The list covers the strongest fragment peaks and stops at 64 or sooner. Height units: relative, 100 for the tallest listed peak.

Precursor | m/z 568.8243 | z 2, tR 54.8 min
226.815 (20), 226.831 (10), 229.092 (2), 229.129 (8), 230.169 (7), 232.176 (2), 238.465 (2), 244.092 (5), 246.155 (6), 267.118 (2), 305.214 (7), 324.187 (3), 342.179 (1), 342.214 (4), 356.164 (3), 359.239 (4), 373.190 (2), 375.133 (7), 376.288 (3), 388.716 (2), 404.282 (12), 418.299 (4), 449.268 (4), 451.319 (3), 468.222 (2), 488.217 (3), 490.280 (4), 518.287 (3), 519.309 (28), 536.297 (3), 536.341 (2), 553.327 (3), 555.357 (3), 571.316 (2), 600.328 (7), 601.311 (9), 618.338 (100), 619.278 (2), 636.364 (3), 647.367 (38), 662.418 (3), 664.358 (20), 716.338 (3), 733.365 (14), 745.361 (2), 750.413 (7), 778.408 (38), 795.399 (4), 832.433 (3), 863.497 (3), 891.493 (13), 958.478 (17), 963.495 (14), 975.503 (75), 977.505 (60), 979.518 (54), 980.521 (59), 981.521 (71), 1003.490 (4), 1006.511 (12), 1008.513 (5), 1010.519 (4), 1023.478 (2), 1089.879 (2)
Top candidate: (tmtpro)-VDQMLAR (99%)
Modifications: a TMTpro tag on the N-terminus; Chemical formula: C42[13C]7H86N12[15N]2O14S; Precursor mass error: -0.3 ppm; Protein: Putative glutamate--cysteine ligase (gshA, Q6MH05); Position in protein: 245-251; Organism: Bdellovibrio bacteriovorus; Observed mass: 1135.634 Da
Fragment matches: 229.129 -> y2-NH3 | 246.155 -> y2 | 305.214 -> whole tag | 342.214 -> y3-NH3 | 359.239 -> y3 | 373.190 -> internal QML | 375.133 -> internal DQM | 376.288 -> a1 | 404.282 -> b1 | 488.217 -> internal DQML | 490.280 -> y4 | 519.309 -> b2 | 601.311 -> y5-NH3 | 618.338 -> y5 | 647.367 -> b3 | 716.338 -> y6-NH3 | 733.365 -> y6 | 750.413 -> a4 | 778.408 -> b4 | 863.497 -> a5 | 891.493 -> b5

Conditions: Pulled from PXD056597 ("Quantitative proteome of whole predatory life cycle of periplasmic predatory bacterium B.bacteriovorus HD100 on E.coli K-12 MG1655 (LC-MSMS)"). The sample derives from Bdellovibrio bacteriovorus HD100. Conditions of this sample: strain: HD100 and K-12 MG1655; material: cell pellet; genotype: wild type; medium: Ca/HEPES buffer. The proteins had been digested by trypsin. The spectra were recorded on Orbitrap Fusion Lumos.